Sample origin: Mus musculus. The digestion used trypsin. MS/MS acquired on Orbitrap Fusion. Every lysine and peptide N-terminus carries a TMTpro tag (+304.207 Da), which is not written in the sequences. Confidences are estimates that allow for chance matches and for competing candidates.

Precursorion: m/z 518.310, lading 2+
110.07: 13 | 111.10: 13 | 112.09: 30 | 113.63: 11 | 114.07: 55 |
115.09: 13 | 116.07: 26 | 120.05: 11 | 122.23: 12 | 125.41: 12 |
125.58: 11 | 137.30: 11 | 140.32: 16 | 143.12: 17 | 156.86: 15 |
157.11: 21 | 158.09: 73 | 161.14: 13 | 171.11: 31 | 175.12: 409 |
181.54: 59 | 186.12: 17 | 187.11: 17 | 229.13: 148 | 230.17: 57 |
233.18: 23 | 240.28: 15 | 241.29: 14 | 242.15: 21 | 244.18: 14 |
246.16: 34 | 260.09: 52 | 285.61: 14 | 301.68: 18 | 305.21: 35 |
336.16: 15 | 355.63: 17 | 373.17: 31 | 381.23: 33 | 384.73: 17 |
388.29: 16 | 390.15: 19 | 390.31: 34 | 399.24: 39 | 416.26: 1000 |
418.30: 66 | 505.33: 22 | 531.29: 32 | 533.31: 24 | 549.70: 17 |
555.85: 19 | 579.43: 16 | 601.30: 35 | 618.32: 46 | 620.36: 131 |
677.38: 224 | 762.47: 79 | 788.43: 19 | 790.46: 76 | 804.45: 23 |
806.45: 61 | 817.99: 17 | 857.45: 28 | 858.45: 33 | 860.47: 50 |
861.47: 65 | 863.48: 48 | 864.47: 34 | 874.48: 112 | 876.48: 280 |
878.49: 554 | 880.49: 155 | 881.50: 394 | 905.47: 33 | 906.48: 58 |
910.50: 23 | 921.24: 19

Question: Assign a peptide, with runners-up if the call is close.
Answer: LSN[Deamidated]GLAR
Certainty: 99%

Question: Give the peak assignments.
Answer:
m/z 112.09: R-NH3 immonium
m/z 143.12: internal GL-CO
m/z 157.11: y1-H2O
m/z 158.09: y1-NH3
m/z 171.11: internal GL
m/z 175.12: y1
m/z 229.13: y2-NH3
m/z 242.15: internal GLA
m/z 246.16: y2
m/z 260.09: internal SN[Deamidated]G
m/z 305.21: cleaved tag
m/z 373.17: internal SN[Deamidated]GL
m/z 390.31: a1
m/z 399.24: y4-NH3
m/z 416.26: y4
m/z 418.30: b1
m/z 505.33: b2
m/z 531.29: y5
m/z 601.30: y6-NH3
m/z 618.32: y6
m/z 620.36: b3
m/z 677.38: b4
m/z 762.47: a5
m/z 790.46: b5

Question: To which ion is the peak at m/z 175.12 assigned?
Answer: Peak at m/z 175.12, assigned y1: the last residue (R), charge 1+.